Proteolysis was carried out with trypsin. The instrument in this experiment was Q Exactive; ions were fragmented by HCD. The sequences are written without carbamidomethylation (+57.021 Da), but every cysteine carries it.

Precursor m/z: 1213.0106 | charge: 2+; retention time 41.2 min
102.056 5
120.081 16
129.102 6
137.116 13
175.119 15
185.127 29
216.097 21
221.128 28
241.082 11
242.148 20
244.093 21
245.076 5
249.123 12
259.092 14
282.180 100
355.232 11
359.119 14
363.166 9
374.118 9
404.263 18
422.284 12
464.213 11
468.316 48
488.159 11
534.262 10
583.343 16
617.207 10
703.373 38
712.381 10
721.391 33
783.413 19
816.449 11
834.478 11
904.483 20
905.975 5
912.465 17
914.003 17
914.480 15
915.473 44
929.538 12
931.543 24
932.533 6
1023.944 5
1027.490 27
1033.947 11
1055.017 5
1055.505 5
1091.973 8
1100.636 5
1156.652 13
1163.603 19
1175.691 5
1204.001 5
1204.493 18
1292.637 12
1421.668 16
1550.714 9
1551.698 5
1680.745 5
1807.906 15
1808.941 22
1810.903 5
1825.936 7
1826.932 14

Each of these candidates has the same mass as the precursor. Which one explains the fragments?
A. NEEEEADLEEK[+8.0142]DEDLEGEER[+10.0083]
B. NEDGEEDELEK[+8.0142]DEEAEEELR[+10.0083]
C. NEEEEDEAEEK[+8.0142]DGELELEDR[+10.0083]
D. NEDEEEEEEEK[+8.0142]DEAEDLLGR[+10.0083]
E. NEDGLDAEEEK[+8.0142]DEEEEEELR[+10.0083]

The answer is D.

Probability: 99%
Peak assignments: 185.127 y1, 242.148 y2, 355.232 y3, 468.316 y4, 583.343 y5, 712.381 y6, 783.413 y7, 912.465 y8, 1027.490 y9, 1163.603 y10, 1292.637 y11, 1421.668 y12, 1550.714 y13, 1033.947 y17^2, 244.093 b2, 359.119 b3, 488.159 b4, 617.207 b5, 216.097 a2, 1204.001 parent-H2O^2, 1204.493 parent-NH3^2, 374.118 internal EDE, 102.056 immonium E